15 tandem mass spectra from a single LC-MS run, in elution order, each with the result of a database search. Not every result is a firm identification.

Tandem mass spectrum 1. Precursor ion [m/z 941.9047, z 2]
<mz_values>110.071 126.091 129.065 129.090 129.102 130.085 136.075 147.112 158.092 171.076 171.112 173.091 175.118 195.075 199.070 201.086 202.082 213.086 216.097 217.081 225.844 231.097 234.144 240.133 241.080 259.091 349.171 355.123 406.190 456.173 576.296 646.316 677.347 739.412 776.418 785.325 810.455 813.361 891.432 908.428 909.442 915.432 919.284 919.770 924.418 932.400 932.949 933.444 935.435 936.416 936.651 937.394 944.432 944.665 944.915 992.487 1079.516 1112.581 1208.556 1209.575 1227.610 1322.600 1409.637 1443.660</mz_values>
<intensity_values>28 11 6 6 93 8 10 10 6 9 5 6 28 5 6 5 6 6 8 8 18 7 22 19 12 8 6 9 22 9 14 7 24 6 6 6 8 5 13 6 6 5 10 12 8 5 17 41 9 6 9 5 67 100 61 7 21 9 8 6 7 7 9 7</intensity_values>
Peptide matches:
1) EENTSNESTDVTK[Acetyl]GDSK - 90%
PTMs: acetylation on K13
Molecular formula: C73H119N21O37
Monoisotopic mass: 1881.8076 Da
Backbone bonds with an ion: 14 of 16
Protein: Histone acetyltransferase p300 (EP300, Q09472)
Species: Homo sapiens
Fragment assignments: 126.091: imm(K(ac)-NH3); 129.102: y1-H2O; 130.085: y1-NH3; 147.112: y1; 231.097: a2; 234.144: y2; 241.080: b2-H2O; 259.091: b2; 349.171: y3; 355.123: b3-H2O; 406.190: y4; 456.173: b4-H2O; 576.296: y5; 677.347: y6; 776.418: y7; 891.432: y8; 992.487: y9; 1079.516: y10; 1208.556: y11; 1322.600: y12; 1409.637: y13

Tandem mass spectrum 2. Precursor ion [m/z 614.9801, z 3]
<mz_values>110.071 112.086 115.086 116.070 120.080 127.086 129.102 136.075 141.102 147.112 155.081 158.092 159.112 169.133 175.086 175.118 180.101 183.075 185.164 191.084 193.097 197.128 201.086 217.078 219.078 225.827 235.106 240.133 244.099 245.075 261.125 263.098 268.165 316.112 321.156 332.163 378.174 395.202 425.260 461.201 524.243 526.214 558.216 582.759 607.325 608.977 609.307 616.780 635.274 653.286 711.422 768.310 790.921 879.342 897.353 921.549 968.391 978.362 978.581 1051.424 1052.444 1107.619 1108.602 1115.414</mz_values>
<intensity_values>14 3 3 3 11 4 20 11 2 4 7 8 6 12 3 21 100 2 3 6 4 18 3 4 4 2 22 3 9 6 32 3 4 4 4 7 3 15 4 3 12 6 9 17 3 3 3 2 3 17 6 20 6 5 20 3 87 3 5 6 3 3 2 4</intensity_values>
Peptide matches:
1) DFTDEKEGPITK[Carbamidomethyl]HIR - 70%
Fragment assignments: 110.071: imm(H); 112.086: imm(R-NH3); 120.080: imm(F); 158.092: y1-NH3; 175.118: y1; 235.106: a2; 263.098: b2; 425.260: y3; 608.977: parent-H2O+++; 609.307: parent-NH3+++; 711.422: y5; 790.921: y13++; 921.549: y7; 978.581: y8; 1107.619: y9

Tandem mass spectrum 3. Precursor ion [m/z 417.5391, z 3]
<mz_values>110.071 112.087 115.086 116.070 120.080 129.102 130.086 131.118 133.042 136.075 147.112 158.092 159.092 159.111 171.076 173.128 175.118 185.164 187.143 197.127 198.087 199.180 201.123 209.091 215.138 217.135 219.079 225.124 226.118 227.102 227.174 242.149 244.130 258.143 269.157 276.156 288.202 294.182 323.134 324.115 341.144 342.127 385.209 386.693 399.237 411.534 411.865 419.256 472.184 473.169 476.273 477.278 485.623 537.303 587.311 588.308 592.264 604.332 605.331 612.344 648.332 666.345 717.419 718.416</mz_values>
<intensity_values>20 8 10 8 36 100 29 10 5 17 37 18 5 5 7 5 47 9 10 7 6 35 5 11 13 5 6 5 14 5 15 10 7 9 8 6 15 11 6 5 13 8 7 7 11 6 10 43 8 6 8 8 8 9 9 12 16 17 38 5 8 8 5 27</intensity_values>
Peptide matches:
1) D[Dehydrated]KDMLEDKFK - 55%
2) DKD[Dehydrated]MLEDKFK - 35%
Protein: Bromodomain-containing protein 7 (BRD7, Q9NPI1)
Species: Homo sapiens
Fragment assignments for the first candidate: 120.080: imm(F); 129.102: y1-H2O; 130.086: y1-NH3; 147.112: y1; 171.076: b3++; 209.091: b2-NH3; 226.118: b2; 269.157: y4++; 294.182: y2; 323.134: b3-H2O; 324.115: b3-NH3; 341.144: b3; 411.534: parent-H2O+++; 411.865: parent-NH3+++; 472.184: b4; 537.303: y4; 648.332: y5-H2O; 666.345: y5

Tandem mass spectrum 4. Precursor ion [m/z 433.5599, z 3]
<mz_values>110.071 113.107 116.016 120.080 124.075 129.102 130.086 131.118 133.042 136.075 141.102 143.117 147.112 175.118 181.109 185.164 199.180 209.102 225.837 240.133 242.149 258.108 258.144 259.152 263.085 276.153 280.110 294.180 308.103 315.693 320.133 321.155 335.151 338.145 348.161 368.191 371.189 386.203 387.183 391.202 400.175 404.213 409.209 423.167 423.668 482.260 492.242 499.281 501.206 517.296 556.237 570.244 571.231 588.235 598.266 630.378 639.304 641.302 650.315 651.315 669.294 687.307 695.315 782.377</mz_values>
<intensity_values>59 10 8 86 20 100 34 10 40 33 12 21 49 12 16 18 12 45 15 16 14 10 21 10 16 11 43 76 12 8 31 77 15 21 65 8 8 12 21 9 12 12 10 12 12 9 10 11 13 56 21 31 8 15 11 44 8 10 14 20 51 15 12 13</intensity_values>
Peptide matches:
1) HAEYS[Dehydrated]VILQEK - 65%
Fragment assignments: 110.071: imm(H); 129.102: y1-H2O; 130.086: y1-NH3; 136.075: imm(Y); 147.112: y1; 181.109: a2; 209.102: b2; 258.144: y2-H2O; 259.152: y4++; 276.153: y2; 315.693: y5++; 320.133: b3-H2O; 335.151: b6++; 338.145: b3; 371.189: LQE internal; 386.203: y3-H2O; 387.183: y3-NH3; 404.213: y3; 499.281: y4-H2O; 501.206: b4; 517.296: y4; 630.378: y5; 641.302: a6; 669.294: b6; 782.377: b7

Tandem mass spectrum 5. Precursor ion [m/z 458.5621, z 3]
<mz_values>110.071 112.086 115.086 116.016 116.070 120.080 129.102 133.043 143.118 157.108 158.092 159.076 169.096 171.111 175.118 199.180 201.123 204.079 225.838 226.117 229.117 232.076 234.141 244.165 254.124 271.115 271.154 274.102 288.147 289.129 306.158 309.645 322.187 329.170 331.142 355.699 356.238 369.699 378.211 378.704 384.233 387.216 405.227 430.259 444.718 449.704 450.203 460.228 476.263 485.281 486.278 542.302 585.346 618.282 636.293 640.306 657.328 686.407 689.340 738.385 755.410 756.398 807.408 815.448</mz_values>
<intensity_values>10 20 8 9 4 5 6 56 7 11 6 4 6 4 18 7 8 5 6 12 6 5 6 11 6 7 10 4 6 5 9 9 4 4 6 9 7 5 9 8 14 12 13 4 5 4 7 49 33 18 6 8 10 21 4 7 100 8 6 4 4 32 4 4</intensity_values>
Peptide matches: not identified

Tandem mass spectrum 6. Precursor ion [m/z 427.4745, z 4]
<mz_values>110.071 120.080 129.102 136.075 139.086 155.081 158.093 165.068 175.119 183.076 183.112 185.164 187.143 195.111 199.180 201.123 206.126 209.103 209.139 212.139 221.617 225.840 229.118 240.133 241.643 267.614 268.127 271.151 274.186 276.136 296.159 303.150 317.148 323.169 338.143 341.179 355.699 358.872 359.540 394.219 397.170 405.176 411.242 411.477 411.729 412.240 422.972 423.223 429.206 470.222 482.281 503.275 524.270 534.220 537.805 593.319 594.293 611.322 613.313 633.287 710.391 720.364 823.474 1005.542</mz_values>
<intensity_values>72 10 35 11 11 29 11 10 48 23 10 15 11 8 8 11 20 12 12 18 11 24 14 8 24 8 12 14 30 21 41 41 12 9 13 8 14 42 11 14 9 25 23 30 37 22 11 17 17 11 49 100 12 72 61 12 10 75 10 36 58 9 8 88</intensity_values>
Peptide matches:
1) M[Oxidation]KEEVPT[Dehydrated]ALVEAHVR - 85%
PTMs: oxidation on M1 and dehydration on T7
Molecular formula: C74H123N21O23S
Monoisotopic mass: 1705.8821 Da
Backbone bonds with an ion: 11 of 14
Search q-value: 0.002
Protein: SWI/SNF complex subunit SMARCC2 (SMARCC2, Q8TAQ2)
Species: Homo sapiens
Fragment assignments: 110.071: imm(H); 155.081: T[Dehydrated]A internal; 158.093: y1-NH3; 175.119: y1; 201.123: EV-CO internal; 206.126: y3++; 209.103: AH internal; 212.139: b2-CH4SO; 229.118: EV internal; 241.643: y4++; 267.614: b4++; 274.186: y2; 276.136: b2; 317.148: b5++; 338.143: EAH internal; 341.179: b3-CH4SO; 355.699: y6++; 358.872: y10+++; 394.219: y3-NH3; 405.176: b3; 411.242: y3; 411.477: parent-CH4SO++++; 411.729: parent-CH4SO++++ M+1; 412.240: y7++; 422.972: parent-H2O++++; 423.223: parent-NH3++++; 470.222: b4-CH4SO; 482.281: y4; 534.220: b4; 537.805: y10++; 594.293: y5-NH3; 611.322: y5; 613.313: b11++; 633.287: b5; 710.391: y6; 823.474: y7

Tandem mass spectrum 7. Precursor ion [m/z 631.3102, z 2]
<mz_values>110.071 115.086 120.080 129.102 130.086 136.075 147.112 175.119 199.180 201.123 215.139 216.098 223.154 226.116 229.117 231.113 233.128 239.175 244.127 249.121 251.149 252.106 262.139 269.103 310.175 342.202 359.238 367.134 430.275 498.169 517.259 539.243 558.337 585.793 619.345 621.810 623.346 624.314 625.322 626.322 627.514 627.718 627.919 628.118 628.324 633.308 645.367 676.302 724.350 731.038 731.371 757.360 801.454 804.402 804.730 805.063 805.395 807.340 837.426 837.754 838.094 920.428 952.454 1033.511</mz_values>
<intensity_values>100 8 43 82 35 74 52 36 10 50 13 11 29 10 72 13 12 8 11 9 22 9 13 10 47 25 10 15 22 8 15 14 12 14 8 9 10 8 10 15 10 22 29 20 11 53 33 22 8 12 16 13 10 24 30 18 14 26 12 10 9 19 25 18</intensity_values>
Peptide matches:
1) VELLMHNDYK - 99%
PTMs: none
Molecular formula: C56H88N14O17S
Monoisotopic mass: 1260.6173 Da
Backbone bonds with an ion: 8 of 9
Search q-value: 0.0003
Peptide ends: one end was not made by the enzyme
Fragment assignments: 110.071: imm(H); 129.102: y1-H2O; 130.086: y1-NH3; 136.075: imm(Y); 147.112: y1; 201.123: a2; 229.117: b2; 310.175: y2; 342.202: b3; 367.134: HND internal; 517.259: y8++; 539.243: y4; 676.302: y5; 807.340: y6; 837.426: b7; 920.428: y7; 952.454: b8; 1033.511: y8

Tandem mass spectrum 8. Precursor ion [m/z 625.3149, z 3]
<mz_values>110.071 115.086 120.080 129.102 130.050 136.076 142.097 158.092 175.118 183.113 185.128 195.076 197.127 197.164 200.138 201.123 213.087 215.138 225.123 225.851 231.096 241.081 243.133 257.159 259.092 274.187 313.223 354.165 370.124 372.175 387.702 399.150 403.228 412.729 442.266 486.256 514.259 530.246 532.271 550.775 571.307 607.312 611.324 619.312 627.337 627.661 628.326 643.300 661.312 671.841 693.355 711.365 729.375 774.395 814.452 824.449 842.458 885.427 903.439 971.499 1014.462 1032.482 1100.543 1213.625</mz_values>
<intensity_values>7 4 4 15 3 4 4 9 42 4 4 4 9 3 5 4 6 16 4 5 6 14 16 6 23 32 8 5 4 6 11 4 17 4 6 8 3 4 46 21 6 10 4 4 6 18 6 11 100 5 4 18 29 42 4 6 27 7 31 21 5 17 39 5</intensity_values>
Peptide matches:
1) KAIEEGTLEEIEEEVR - 99%
PTMs: none
Molecular formula: C79H132N20O32
Monoisotopic mass: 1872.9317 Da
Backbone bonds with an ion: 14 of 15
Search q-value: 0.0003
Protein: SWI/SNF-related matrix-associated actin-dependent regulator of chromatin subfamily A member 4 (SMARCA4, P51532)
Species: Homo sapiens
Peptide ends: one end was not made by the enzyme
Fragment assignments: 158.092: y1-NH3; 175.118: y1; 183.113: b2-NH3; 185.128: AI internal; 197.127: TL-H2O internal; 200.138: b2; 215.138: TL internal; 225.123: IE-H2O internal; 231.096: EE-CO internal; 241.081: EE-H2O internal; 243.133: IE internal; 257.159: y2-NH3; 259.092: EE internal; 274.187: y2; 313.223: b3; 354.165: IEE-H2O internal; 372.175: IEE internal; 387.702: y6++; 403.228: y3; 412.729: b8-H2O++; 442.266: b4; 486.256: b9++; 514.259: y4-H2O; 532.271: y4; 550.775: b10++; 571.307: b5; 607.312: b11++; 619.312: parent-H2O+++; 628.326: b6; 643.300: y5-H2O; 661.312: y5; 671.841: b12++; 711.365: b7-H2O; 729.375: b7; 774.395: y6; 824.449: b8-H2O; 842.458: b8; 885.427: y7-H2O; 903.439: y7; 971.499: b9; 1014.462: y8-H2O; 1032.482: y8; 1100.543: b10; 1213.625: b11

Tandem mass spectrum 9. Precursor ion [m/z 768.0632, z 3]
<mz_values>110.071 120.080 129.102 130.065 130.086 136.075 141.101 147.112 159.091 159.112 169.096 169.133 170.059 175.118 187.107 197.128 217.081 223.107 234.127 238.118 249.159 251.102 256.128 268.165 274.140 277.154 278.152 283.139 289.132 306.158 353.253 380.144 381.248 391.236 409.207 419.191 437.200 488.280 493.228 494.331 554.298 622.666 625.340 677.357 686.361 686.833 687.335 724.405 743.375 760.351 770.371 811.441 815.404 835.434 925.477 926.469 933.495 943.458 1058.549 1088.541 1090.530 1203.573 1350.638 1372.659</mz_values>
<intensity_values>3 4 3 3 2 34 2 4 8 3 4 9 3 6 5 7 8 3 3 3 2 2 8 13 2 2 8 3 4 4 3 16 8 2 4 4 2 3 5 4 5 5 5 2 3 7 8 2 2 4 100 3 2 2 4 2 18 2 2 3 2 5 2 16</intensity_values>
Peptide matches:
1) VSSYPVALIPGQFQEYYK[Carbamidomethyl]R - 70%
Fragment assignments: 120.080: imm(F); 136.075: imm(Y); 159.112: a2; 169.096: b2-H2O; 175.118: y1; 187.107: b2; 256.128: b3-H2O; 268.165: PVA internal; 274.140: b3; 283.139: PGQ internal; 381.248: PVAL internal; 409.207: a4; 419.191: b4-H2O; 437.200: b4; 494.331: PVALI internal; 686.361: y4; 686.833: y10++; 687.335: y10++ M+1; 743.375: y11++; 815.404: y5; 835.434: y13++; 933.495: y15++; 943.458: y6; 1058.549: y17++; 1090.530: y7; 1372.659: y10

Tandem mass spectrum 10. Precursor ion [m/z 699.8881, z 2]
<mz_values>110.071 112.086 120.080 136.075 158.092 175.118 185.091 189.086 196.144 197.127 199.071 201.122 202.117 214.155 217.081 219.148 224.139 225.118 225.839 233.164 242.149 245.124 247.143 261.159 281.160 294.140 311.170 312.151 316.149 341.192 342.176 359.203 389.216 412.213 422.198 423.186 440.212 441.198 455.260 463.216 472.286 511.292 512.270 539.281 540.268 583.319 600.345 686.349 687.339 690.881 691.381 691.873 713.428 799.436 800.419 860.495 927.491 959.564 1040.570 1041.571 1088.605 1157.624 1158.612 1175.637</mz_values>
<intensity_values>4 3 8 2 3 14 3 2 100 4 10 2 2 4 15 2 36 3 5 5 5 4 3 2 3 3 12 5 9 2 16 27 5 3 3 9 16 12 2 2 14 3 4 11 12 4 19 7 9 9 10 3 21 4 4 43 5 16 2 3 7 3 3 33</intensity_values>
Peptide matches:
1) QLS[Dehydrated]EVFIQLPSR - 35%
Fragment assignments: 112.086: imm(R-NH3); 120.080: imm(F); 158.092: y1-NH3; 175.118: y1; 185.091: PS internal; 199.071: S[Dehydrated]E internal; 214.155: a2; 219.148: VF-CO internal; 224.139: b2-H2O; 233.164: FI-CO internal; 242.149: b2; 245.124: y2-NH3; 247.143: VF internal; 261.159: FI internal; 311.170: b3; 341.192: y3-H2O; 342.176: y3-NH3; 359.203: y3; 389.216: FIQ internal; 422.198: b4-H2O; 423.186: b4-NH3; 440.212: b4; 455.260: y4-NH3; 472.286: y4; 539.281: b5; 583.319: y5-NH3; 600.345: y5; 686.349: b6; 690.881: parent-H2O++; 691.381: parent-NH3++; 713.428: y6; 799.436: b7; 860.495: y7; 927.491: b8; 959.564: y8; 1040.570: b9; 1088.605: y9; 1157.624: y10

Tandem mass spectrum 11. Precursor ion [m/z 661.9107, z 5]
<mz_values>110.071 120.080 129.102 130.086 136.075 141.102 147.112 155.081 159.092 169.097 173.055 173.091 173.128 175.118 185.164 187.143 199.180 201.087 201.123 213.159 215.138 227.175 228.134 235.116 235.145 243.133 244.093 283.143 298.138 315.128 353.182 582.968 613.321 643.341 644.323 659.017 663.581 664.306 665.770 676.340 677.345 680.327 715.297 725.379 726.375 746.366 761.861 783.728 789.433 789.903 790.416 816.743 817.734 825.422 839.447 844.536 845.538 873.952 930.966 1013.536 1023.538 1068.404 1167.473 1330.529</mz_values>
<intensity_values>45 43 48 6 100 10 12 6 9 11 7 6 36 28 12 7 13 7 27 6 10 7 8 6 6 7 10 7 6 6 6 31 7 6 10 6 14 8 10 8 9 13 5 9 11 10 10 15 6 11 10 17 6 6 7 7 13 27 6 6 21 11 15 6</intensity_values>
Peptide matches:
1) N[Deamidated]SMYHVGDYVYVEPAEANLQPHIVC[Carbamidomethyl]IER picked at isotope +1 - 90%
PTMs: deamidation on N1 and carbamidomethylation on C25
Molecular formula: C146H218N38O46S2
Monoisotopic mass: 3303.5329 Da
Backbone bonds with an ion: 12 of 27
Protein: Protein polybromo-1 (PBRM1, Q86U86)
Species: Homo sapiens
Fragment assignments: 110.071: imm(H); 136.075: imm(Y); 175.118: y1; 298.138: EPA internal; 315.128: EAN internal; 582.968: y15+++; 665.770: b11++; 676.340: y5; 677.345: y5 M+1; 715.297: b12++; 725.379: y12++; 789.433: y6; 789.903: y13++; 825.422: y14++; 873.952: y15++; 1023.538: y8; 1068.404: b9; 1167.473: b10; 1330.529: b11

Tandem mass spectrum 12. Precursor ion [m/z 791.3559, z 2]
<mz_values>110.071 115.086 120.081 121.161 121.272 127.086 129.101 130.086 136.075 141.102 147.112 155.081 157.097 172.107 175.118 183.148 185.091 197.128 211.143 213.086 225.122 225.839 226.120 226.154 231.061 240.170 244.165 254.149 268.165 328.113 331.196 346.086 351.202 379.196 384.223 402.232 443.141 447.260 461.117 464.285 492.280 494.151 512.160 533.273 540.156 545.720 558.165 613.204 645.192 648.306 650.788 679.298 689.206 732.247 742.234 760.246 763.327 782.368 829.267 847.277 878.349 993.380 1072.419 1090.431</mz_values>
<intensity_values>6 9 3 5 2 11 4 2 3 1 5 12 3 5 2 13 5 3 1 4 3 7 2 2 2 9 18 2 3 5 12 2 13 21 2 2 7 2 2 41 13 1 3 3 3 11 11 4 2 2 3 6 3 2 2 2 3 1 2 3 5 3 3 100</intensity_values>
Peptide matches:
1) [Glu->pyro-Glu]-ELGPLPDDDDMASPK - 75%
Fragment assignments: 127.086: GP-CO internal; 129.101: y1-H2O; 130.086: y1-NH3; 147.112: y1; 155.081: GP internal; 157.097: SP-CO internal; 183.148: PL-CO internal; 185.091: SP internal; 197.128: a2; 211.143: PL internal; 213.086: PD internal; 225.122: b2; 226.154: y2-H2O; 231.061: DD internal; 244.165: y2; 254.149: a3; 268.165: LGP internal; 328.113: PDD internal; 331.196: y3; 346.086: DDD internal; 351.202: a4; 379.196: b4; 384.223: y4-H2O; 402.232: y4; 443.141: PDDD internal; 464.285: a5; 492.280: b5; 533.273: y5; 545.720: y10++; 558.165: PDDDD internal; 648.306: y6; 650.788: y12++; 679.298: y13++; 689.206: PDDDDM internal; 763.327: y7; 878.349: y8; 993.380: y9; 1072.419: y10-H2O; 1090.431: y10

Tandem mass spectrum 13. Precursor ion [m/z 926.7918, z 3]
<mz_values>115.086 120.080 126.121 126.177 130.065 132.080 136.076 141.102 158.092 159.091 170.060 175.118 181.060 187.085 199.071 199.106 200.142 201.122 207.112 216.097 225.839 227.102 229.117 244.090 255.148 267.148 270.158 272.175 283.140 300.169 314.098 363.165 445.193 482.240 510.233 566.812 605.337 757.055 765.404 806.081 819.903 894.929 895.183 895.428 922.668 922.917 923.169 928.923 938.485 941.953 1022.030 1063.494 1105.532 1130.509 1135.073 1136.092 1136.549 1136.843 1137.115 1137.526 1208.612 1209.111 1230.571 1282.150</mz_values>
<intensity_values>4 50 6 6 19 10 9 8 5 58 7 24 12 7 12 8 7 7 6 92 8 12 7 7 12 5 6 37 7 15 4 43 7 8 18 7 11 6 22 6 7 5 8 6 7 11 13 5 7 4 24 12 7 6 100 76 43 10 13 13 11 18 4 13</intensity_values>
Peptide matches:
1) SQFFPEPAGGLWSIRPQN[Deamidated]GWSFIR - 85%
PTMs: deamidation on N18
Molecular formula: C131H184N34O34
Monoisotopic mass: 2777.3714 Da
Backbone bonds with an ion: 7 of 23
Protein: Chromatin-remodeling ATPase INO80 (INO80, Q9ULG1)
Species: Homo sapiens
Fragment assignments: 120.080: imm(F); 158.092: y1-NH3; 159.091: imm(W); 175.118: y1; 199.071: b2-NH3; 199.106: PE-CO internal; 201.122: SI internal; 216.097: b2; 227.102: PE internal; 244.090: QN[Deamidated] internal; 272.175: LW-CO internal; 283.140: PAGG internal; 300.169: LW internal; 363.165: b3; 482.240: a4; 510.233: b4; 765.404: y6; 1022.030: y18++; 1105.532: y9; 1135.073: y20++; 1208.612: y21++; 1209.111: y21++ M+1; 1282.150: y22++

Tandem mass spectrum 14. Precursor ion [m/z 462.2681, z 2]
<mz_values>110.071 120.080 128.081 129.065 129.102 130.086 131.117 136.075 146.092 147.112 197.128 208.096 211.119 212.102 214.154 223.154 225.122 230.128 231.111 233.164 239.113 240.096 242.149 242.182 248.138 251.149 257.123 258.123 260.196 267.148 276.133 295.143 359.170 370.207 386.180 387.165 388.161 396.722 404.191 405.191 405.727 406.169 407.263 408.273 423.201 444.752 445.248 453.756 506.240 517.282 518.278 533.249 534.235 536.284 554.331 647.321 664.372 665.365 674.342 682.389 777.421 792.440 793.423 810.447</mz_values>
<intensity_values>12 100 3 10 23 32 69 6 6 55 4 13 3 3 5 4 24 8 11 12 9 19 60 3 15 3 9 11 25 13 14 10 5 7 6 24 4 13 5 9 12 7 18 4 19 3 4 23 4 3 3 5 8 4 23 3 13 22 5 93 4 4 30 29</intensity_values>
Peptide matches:
1) LQQFFIK - 99%
PTMs: none
Molecular formula: C46H70N10O10
Monoisotopic mass: 922.5276 Da
Backbone bonds with an ion: 6 of 6
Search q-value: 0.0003
Protein: Protein polybromo-1 (PBRM1, Q86U86)
Species: Homo sapiens
Peptide ends: one end was not made by the enzyme
Fragment assignments: 120.080: imm(F); 129.102: y1-H2O; 130.086: y1-NH3; 147.112: y1; 214.154: a2; 225.122: b2-NH3; 242.149: b2; 248.138: QF-CO internal; 257.123: QQ internal; 260.196: y2; 267.148: FF-CO internal; 276.133: QF internal; 295.143: FF internal; 370.207: b3; 404.191: QQF internal; 405.727: y6++; 407.263: y3; 423.201: QFF internal; 453.756: parent-NH3++; 536.284: QFFI internal; 554.331: y4; 647.321: b5-NH3; 665.365: y5-NH3; 682.389: y5; 777.421: b6; 793.423: y6-NH3; 810.447: y6

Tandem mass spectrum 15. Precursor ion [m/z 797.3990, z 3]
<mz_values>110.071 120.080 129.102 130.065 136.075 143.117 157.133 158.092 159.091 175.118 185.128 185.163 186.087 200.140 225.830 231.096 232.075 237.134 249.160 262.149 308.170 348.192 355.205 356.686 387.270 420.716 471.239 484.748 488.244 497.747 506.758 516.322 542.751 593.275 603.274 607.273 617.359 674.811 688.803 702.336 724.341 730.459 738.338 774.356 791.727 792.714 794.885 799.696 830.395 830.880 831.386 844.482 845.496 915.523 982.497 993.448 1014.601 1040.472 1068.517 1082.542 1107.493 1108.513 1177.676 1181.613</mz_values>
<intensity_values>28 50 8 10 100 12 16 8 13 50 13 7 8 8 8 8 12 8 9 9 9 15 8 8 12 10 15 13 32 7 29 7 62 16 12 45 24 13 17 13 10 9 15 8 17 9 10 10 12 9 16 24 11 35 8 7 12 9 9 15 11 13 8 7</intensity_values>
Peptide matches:
1) LAYLLQQTDEYVANLTELVR with a calcium ion in place of two protons (+37.947 Da); the site is not settled - 90%
Protein: SWI/SNF-related matrix-associated actin-dependent regulator of chromatin subfamily A member 4 (SMARCA4, P51532)
Species: Homo sapiens
Fragment assignments: 136.075: imm(Y); 157.133: a2; 158.092: y1-NH3; 175.118: y1; 185.128: b2; 348.192: b3; 387.270: y3; 516.322: y4; 617.359: y5; 791.727: parent-NH3+++; 844.482: y7; 915.523: y8; 1014.601: y9

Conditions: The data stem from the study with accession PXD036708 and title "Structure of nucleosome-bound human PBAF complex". This sample is of Homo sapiens origin. Structural study of the recombinant 13-subunit human PBAF chromatin remodeling complex bound to an in vitro acetylated nucleosome in the ADP-BeF3 state. Cross-linking mass spectrometry of the PBAF-nucleosome complex supported cryo-EM model building; the three runs are repeat injections of one cross-linked sample. Experimental condition: strain: Expi293F; material: purified recombinant PBAF complex bound to acetylated nucleosome; treatment: DSS cross-linking with ADP-BeF3. Digestion: trypsin. Acquisition details: instrument Q Exactive, fragmentation HCD.